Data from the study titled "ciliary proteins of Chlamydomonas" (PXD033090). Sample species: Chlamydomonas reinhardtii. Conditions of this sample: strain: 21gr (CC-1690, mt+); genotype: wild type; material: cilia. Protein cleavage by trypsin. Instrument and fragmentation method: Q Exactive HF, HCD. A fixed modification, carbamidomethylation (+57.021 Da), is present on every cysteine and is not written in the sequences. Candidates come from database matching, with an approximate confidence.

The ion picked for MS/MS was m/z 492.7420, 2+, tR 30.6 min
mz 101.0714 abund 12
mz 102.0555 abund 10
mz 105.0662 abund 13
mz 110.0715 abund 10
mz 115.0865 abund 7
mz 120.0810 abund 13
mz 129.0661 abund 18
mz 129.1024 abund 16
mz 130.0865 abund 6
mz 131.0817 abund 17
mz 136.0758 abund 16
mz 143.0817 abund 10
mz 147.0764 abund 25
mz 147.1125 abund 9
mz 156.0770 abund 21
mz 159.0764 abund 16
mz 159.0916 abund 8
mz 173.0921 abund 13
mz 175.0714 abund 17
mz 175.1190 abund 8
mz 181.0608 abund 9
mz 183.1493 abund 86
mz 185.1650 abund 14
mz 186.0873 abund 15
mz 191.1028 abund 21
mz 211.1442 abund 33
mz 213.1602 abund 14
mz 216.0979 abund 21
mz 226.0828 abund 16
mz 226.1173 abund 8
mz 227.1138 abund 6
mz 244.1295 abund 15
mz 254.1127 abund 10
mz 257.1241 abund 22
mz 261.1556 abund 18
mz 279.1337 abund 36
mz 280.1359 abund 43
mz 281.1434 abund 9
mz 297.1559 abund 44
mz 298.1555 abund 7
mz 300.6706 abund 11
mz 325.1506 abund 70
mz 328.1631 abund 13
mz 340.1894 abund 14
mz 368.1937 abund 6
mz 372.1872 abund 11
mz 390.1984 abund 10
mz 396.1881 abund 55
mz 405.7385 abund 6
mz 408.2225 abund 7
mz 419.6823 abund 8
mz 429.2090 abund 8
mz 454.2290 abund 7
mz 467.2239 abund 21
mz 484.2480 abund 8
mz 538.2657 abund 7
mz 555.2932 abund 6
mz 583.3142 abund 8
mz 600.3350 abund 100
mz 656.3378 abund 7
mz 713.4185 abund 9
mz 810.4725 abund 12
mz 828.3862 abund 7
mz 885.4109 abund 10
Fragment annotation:
Imm-Q: 101.0714
y2-18: 173.0921
y2: 191.1028
b2: 226.0828
y3-18: 244.1295
int(AGQ): 257.1241
a3: 297.1559
b3: 325.1506
int(AAGQ): 328.1631
a4: 368.1937
y4-18: 372.1872
y4: 390.1984
b4: 396.1881
y5-18: 429.2090
b5: 467.2239
b6: 538.2657
Hits:
1. [-17.0265]-QNVAAAGQATA	confident, 99%
PTMs: cyclisation to pyroglutamate on the N-terminus; Molecular formula: C40H65N13O16; Calculated mass: 983.4672 Da; Mass error: +2.3 ppm; Matched intensity: 30%; Cleavages seen: 7 of 10; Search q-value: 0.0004; Order taken from the database: Q1-N2, Q8-A9, T10-A11